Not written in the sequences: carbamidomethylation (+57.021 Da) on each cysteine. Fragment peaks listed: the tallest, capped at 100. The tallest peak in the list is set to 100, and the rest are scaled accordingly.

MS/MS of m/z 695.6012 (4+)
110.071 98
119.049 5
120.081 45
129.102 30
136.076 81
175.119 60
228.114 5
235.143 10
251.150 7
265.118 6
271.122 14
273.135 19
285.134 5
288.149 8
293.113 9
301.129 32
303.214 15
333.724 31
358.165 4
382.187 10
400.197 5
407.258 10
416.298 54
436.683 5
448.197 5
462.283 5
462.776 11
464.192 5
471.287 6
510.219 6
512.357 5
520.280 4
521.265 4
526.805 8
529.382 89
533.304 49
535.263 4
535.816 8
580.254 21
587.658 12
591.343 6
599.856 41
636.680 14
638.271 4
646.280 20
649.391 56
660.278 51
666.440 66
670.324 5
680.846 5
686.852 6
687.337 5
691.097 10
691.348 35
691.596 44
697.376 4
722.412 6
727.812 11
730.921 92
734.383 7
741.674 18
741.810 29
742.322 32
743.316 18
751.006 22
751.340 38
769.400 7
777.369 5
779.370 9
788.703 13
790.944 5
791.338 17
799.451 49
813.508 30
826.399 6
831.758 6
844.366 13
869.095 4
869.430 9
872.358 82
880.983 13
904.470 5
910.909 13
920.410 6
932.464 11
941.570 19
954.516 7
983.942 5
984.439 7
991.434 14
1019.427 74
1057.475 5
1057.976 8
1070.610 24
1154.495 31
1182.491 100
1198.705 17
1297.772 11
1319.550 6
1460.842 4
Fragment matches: 175.119 is y1+, 303.214 is y2+, 416.298 is y3+, 529.382 is y4+, 666.440 is y5+, 333.724 is y5++, 813.508 is y6+, 407.258 is y6++, 941.570 is y7+, 471.287 is y7++, 1070.610 is y8+, 1198.705 is y9+, 599.856 is y9++, 1297.772 is y10+, 649.391 is y10++, 1460.842 is y11+, 730.921 is y11++, 799.451 is y12++, 533.304 is y12+++, 880.983 is y13++, 587.658 is y13+++, 954.516 is y14++, 636.680 is y14+++, 288.149 is b2+, 580.254 is b4+, 743.316 is b5+, 872.358 is b6+, 436.683 is b6++, 1019.427 is b7+, 510.219 is b7++, 1182.491 is b8+, 1319.550 is b9+, 660.278 is b9++, 741.810 is b10++, 791.338 is b11++, 983.942 is b14++, 1057.475 is b15++, 751.006 is b16+++, 788.703 is b17+++, 826.399 is b18+++, 869.095 is b19+++, 512.357 is y4-NH3+, 462.776 is y7-NH3++, 526.805 is y8-H2O++, 591.343 is y9-NH3++, 722.412 is y11-NH3++, 790.944 is y12-NH3++, 271.122 is b2-NH3+, 910.909 is b13-H2O++, 844.366 is a6+, 991.434 is a7+, 1154.495 is a8+, 691.097 is p-H2O++++, 691.348 is p-NH3++++, 251.150 is int. HL, 265.118 is int. YE-CO, 273.135 is int. YH-CO, 285.134 is int. FH, 293.113 is int. YE, 301.129 is int. YH, 400.197 is int. HYV, 448.197 is int. FYH, 464.192 is int. YHY, 520.280 is int. YVKE, 110.071 is immonium H, 120.081 is immonium F, 136.076 is immonium Y, 691.596 is p-NH3++++ 13C, 751.340 is b16+++ 13C, 869.430 is b19+++ 13C, 984.439 is b14++ 13C, 1057.976 is b15++ 13C
Peptide: MRYEYEFYHYVKEQFHLLKR (near certain, 99%)
PTMs: none | Calculated mass: 2778.3741 Da | Precursor mass error: +0.6 ppm | Share of listed intensity explained: 88% | Bonds covered: 17 of 19

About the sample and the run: Origin (species): Homo sapiens. Protein digestion was performed with trypsin. Ions fragmented via HCD.